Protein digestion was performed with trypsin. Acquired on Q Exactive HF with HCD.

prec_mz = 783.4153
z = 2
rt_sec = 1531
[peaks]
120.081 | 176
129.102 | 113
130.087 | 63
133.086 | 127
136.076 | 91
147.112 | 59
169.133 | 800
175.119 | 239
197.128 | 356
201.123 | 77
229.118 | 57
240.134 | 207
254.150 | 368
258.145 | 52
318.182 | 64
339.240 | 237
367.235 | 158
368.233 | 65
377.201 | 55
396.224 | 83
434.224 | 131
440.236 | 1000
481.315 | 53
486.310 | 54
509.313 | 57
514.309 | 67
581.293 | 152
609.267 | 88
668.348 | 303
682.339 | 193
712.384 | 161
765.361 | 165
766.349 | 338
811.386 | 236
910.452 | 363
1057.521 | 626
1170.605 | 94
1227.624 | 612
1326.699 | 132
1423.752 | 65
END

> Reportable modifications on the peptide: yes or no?
The answer is no.

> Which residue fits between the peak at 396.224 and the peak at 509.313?
Observed difference: 113.089. Matching residue: leucine or isoleucine (L/I). Residue mass: 113.084.

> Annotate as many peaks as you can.
120.081 [immonium F], 129.102 [y1-H2O], 130.087 [y1-NH3], 147.112 [y1], 169.133 [int PV-CO], 197.128 [int PV], 201.123 [int VE-CO], 229.118 [int VE], 240.134 [b3], 254.150 [int PVG], 258.145 [y2-H2O], 318.182 [int GLF], 367.235 [int PVGL], 377.201 [y3], 396.224 [b5], 434.224 [y4], 481.315 [a6], 509.313 [b6], 581.293 [y5], 682.339 [y6], 712.384 [y13 2+], 811.386 [y7], 910.452 [y8], 1057.521 [y9], 1170.605 [y10], 1227.624 [y11], 1326.699 [y12], 1423.752 [y13]

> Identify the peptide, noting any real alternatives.
AAPVGLFVETFGTEK - almost certain, 99%